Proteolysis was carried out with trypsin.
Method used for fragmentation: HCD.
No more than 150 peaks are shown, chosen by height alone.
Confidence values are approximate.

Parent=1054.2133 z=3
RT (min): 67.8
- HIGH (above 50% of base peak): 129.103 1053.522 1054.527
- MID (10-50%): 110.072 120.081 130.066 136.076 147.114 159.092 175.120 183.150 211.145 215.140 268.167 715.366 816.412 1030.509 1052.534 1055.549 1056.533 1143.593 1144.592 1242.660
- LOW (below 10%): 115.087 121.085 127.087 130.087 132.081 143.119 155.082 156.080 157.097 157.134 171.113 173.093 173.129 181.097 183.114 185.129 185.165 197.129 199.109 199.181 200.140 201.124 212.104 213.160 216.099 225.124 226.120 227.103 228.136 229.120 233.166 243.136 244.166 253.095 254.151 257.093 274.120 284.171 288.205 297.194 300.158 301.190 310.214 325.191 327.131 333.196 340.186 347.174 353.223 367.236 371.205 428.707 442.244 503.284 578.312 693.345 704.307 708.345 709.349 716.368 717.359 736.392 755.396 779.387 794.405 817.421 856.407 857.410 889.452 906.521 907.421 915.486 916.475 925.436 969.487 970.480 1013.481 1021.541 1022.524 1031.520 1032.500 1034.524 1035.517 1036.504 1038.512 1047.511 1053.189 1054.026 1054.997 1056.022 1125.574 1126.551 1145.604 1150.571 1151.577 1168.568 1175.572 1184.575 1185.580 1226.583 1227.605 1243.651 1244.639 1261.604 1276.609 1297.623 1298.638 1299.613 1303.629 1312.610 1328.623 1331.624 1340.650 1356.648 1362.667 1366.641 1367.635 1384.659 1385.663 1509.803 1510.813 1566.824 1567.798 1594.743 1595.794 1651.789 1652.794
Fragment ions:
m/z 147.114: y1 +K
m/z 503.284: y4 +NIE
m/z 715.366: y6 +PD
m/z 816.412: y7 +T
m/z 915.486: y8 +V
m/z 1030.509: y9 +D
m/z 1143.593: y10 +L
m/z 1242.660: y11 +V
m/z 1509.803: y14 +PGL
m/z 1566.824: y15 +G
m/z 185.129: b2 +AL
m/z 736.392: b7
m/z 906.521: b9 +GL
m/z 1021.541: b10 +D
m/z 1150.571: b11 +E
m/z 1297.623: b12 +M(ox)
m/z 1384.659: b13 +S
m/z 1651.789: b16 +PLG
m/z 129.103: y1-18
m/z 130.087: y1-17
m/z 130.066: y2-17(2+)
m/z 243.136: y4-18(2+)
m/z 1013.481: y9-17
m/z 1125.574: y10-18
m/z 1126.551: y10-17
m/z 1366.641: b13-18
m/z 157.134: a2
m/z 1356.648: a13
m/z 212.104: GPG internal
m/z 268.167: PLG internal
m/z 300.158: EGL internal
m/z 325.191: LGPG internal
m/z 327.131: PDN internal
m/z 367.236: PGLV internal
m/z 110.072: H immonium
m/z 716.368: y6 13C
m/z 817.421: y7 13C
m/z 1031.520: y9 13C
m/z 1144.592: y10 13C
m/z 1145.604: y10 13C2
m/z 1151.577: b11 13C
m/z 1298.638: b12 13C
m/z 1367.635: b13-18 13C
m/z 1385.663: b13 13C
m/z 1510.813: y14 13C
m/z 1652.794: b16 13C
Putative IDs:
- ALVVHSEGLDEM(ox)SPLGPGLVLDVTPDNIEK - high
Calculated mass: 3159.6009 Da
Mass error: +5.4 ppm
Intensity explained: 32%
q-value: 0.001
Precursor neutral mass: 3159.618 Da